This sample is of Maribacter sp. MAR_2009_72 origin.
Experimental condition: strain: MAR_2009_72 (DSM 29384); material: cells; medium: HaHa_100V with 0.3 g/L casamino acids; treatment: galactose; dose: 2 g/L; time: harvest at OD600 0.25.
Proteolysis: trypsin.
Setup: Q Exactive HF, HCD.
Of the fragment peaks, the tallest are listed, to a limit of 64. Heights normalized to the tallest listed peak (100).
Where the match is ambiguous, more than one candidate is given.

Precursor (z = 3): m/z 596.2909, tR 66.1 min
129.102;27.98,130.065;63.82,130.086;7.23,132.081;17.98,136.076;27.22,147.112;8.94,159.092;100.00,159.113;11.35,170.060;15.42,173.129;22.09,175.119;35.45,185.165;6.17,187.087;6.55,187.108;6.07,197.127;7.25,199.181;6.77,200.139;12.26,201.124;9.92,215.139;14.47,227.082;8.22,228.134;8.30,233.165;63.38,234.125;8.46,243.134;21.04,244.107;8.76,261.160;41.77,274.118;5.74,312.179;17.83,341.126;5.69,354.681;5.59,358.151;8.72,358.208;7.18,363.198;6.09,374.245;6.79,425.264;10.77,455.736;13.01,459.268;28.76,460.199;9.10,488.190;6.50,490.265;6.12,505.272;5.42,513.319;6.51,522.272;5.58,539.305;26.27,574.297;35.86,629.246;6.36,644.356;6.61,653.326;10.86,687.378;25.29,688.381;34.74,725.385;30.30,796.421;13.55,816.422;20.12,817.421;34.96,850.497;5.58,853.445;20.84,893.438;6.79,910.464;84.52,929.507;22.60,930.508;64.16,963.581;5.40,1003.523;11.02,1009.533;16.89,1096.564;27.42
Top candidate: WGNFWSVGGAWNIHR, 0.99
PTMs: none
Calculated mass: 1785.8488 Da
Mass error: +1.2 ppm
Explained intensity: 37%
Precursor neutral mass: 1785.851 Da
Residues whose order the peaks leave open: W1-G2, F4-W5
Interpreted peaks:
159.092 immonium W
175.119 y1
244.107 b2
312.179 y2
341.126 b3-NH3
354.681 y5-NH3++
358.151 b3
363.198 y5++
425.264 y3
455.736 y8++
488.190 b4-NH3
505.272 y9++
539.305 y4
725.385 y5
796.421 y6
853.445 y7
893.438 y8-NH3
910.464 y8
1009.533 y9
1096.564 y10